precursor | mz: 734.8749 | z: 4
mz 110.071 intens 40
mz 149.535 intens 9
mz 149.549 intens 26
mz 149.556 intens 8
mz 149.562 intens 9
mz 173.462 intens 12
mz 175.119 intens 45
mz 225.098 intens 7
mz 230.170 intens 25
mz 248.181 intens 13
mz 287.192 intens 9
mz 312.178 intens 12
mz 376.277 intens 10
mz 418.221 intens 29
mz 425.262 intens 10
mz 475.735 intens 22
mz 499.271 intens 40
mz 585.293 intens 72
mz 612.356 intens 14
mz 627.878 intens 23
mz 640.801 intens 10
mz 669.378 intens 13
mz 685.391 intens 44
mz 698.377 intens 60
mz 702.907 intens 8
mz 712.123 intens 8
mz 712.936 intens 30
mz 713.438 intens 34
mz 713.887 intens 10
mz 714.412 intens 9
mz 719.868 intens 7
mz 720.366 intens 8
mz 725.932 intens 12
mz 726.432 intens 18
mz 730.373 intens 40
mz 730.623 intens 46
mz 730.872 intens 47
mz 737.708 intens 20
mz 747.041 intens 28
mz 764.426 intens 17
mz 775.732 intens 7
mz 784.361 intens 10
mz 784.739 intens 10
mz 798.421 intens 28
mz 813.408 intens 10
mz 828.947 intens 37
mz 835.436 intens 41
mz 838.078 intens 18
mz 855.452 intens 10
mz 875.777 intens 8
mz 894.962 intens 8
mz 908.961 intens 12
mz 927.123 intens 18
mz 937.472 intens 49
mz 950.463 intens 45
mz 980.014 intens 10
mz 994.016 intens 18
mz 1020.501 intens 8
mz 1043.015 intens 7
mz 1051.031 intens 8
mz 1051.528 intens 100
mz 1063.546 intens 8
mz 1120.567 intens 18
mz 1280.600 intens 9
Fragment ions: 110.07 imm(H), 175.12 y1, 230.17 tag ion, 287.19 b1, 312.18 y2, 418.22 y6^2, 425.26 y3, 475.74 y7^2, 499.27 b3, 585.29 y4, 612.36 b4, 627.88 b8^2, 640.80 y10^2, 669.38 b5, 685.39 b9^2, 698.38 y5, 730.37 precursor-H2O^4, 730.62 precursor-NH3^4, 730.87 precursor-NH3^4 isotope, 747.04 b17^3, 764.43 b11^2, 784.36 y13^2, 784.74 b18^3, 798.42 b6, 813.41 y19^3, 828.95 b12^2, 835.44 y6, 838.08 b19^3, 875.78 b20^3, 908.96 b13^2, 937.47 b14^2, 950.46 y7, 994.02 b15^2, 1020.50 y15^2, 1043.02 b16-NH3^2, 1051.53 b16^2, 1063.55 y8, 1120.57 y9, 1280.60 y10
Ranking:
- (tmt)-GPDIGEVK(tmt)DGTEC(cam)GIDHIC(cam)IHR (prob. 99%)
PTMs: a TMT 6/10/11-plex tag on the N-terminus, a TMT 6/10/11-plex tag on K8, carbamidomethylation on C13 and carbamidomethylation on C19
Molecular formula: C118[13C]8H204N34[15N]2O40S2
Calculated mass: 2935.4686 Da
Precursor mass error: +0.6 ppm
Cleavages seen: 19 of 21
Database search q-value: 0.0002
Precursor neutral mass: 2935.470 Da
Order not fixed by the main ion series: P2-D3, G10-T11

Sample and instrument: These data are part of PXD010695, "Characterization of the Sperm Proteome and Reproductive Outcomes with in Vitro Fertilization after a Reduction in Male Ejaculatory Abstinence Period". Sample origin: Homo sapiens. Conditions of this sample: material: sperm from semen; clinical group: normal. Peptides were produced with trypsin as the protease. The fragmentation method was HCD, and the measurements were made on Orbitrap Fusion.